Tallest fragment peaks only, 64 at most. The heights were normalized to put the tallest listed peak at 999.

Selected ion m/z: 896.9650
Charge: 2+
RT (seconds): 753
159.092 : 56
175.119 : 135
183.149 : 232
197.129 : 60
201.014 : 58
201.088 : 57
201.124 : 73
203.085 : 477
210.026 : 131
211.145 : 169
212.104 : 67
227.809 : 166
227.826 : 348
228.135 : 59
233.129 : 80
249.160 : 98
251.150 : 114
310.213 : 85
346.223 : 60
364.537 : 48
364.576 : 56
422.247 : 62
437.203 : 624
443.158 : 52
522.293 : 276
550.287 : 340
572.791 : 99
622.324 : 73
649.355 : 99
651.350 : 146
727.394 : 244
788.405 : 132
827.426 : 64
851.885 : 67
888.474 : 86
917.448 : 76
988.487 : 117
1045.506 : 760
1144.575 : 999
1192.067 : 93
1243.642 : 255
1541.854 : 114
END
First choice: [Gln->pyro-Glu]-QLDPLVVGAEHYEIAR
Match confidence: very strong
Modifications: cyclisation to pyroglutamate on the N-terminus | Theoretical neutral mass: 1791.9155 Da | Precursor mass error: -0.1 ppm | Share of listed intensity explained: 68% | Backbone bonds with an ion: 10 of 15 | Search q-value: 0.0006 | Order taken from the database: Q1-D3, Y12-A15
Fragment ions: 175.12 -> y1 | 183.15 -> int(PL-CO) | 197.13 -> a2 | 201.09 -> int(AE) | 211.15 -> int(PL) | 228.14 -> int(VGA) | 310.21 -> int(PLV) | 437.20 -> b4 | 522.29 -> a5 | 550.29 -> b5 | 572.79 -> y10^2 | 622.32 -> y11^2 | 649.36 -> b6 | 651.35 -> y5 | 727.39 -> y13^2 | 788.41 -> y6 | 917.45 -> y7 | 988.49 -> y8 | 1045.51 -> y9 | 1144.58 -> y10 | 1243.64 -> y11

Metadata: The proteins underwent trypsin digestion. Source instrument: Orbitrap Exploris 240.